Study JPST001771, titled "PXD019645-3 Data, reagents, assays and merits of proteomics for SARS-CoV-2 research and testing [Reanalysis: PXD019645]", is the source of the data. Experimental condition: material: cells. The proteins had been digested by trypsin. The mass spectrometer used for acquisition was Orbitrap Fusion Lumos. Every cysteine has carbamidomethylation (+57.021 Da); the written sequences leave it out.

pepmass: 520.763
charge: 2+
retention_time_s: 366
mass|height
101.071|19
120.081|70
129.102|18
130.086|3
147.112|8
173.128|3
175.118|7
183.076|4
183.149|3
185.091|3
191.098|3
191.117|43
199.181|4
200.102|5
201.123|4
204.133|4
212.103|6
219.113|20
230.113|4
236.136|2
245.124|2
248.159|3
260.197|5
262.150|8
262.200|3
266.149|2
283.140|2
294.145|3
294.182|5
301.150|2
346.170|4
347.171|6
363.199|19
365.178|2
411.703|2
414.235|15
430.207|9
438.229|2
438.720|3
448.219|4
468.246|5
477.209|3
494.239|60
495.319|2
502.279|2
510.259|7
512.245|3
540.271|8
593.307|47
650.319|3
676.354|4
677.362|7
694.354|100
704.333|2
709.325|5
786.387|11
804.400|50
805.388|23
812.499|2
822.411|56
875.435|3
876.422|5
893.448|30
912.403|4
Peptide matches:
- FAQTVMTSR (99%)
Modified residues: none
Molecular formula: C44H73N13O14S
Monoisotopic mass: 1039.5121 Da
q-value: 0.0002
Fragment matches: [(101.07, "Q immonium"), (120.08, "F immonium"), (173.13, "internal TV-CO"), (175.12, "y1"), (191.12, "a2"), (200.10, "internal AQ"), (201.12, "internal TV"), (212.10, "internal QT-H2O"), (219.11, "b2"), (230.11, "internal QT"), (245.12, "y2-NH3"), (262.15, "y2"), (283.14, "internal AQT-H2O"), (301.15, "internal AQT"), (346.17, "y3-NH3"), (347.17, "b3"), (363.20, "y3"), (430.21, "b4-H2O"), (438.72, "y8-NH3^2"), (448.22, "b4"), (477.21, "y4-NH3"), (494.24, "y4"), (512.25, "precursor-NH3^2"), (593.31, "y5"), (694.35, "y6"), (804.40, "y7-H2O"), (805.39, "y7-NH3"), (822.41, "y7"), (875.44, "y8-H2O"), (876.42, "y8-NH3"), (893.45, "y8")]